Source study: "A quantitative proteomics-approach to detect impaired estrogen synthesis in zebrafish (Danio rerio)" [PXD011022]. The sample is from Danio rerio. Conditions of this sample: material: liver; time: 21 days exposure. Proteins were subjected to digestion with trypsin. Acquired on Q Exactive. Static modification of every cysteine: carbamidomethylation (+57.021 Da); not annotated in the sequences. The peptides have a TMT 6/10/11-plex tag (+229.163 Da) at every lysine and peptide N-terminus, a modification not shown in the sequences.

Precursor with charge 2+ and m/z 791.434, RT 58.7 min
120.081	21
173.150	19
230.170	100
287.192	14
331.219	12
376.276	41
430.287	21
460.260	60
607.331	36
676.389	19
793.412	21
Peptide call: TEFWLGNEK
Certainty: 0.99
Also possible: -
Monoisotopic mass: 1580.8604 Da; Bonds covered: 6 of 8; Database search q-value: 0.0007; Precursor neutral mass: 1580.853 Da; Order not fixed by the main ion series: G6-E8
Ions assigned: Imm-F 120.081, whole tag 230.170, b1+ 331.219, y1+ 376.276, b2+ 460.260, b3+ 607.331, y4+ 676.389, b4+ 793.412